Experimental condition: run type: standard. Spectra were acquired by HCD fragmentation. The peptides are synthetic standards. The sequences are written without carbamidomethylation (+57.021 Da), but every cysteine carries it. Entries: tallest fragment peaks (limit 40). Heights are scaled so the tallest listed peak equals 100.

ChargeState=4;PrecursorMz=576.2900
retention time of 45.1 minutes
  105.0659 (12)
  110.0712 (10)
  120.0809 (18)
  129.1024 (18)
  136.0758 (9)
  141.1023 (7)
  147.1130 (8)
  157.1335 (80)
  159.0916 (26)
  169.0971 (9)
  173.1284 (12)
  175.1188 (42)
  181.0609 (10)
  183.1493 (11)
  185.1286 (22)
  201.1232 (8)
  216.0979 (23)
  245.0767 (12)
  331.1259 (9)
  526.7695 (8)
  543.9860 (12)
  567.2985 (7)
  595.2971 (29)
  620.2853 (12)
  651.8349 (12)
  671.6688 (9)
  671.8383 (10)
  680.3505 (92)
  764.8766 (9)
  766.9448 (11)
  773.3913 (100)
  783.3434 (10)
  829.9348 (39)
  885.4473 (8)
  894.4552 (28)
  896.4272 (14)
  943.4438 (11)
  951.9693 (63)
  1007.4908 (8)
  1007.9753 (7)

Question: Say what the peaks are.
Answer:
110.0712  imm. H
136.0758  imm. Y
157.1335  a2
159.0916  imm. W
173.1284  int. LS-CO
175.1188  y1
185.1286  b2
201.1232  int. LS
216.0979  int. SQ
245.0767  int. DE
331.1259  int. SQD
526.7695  y8^2
595.2971  y9^2
620.2853  y5
651.8349  y10^2
671.6688  b17^3
671.8383  y11-NH3^2
680.3505  y11^2
764.8766  y12-NH3^2
773.3913  y12^2
783.3434  y6
829.9348  y13^2
885.4473  y14-H2O^2
894.4552  y14^2
896.4272  y7
943.4438  b8
951.9693  y15^2
1007.4908  y16-NH3^2

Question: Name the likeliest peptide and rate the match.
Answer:
1. ALSQDELWGLHRLYGCLDR [very high]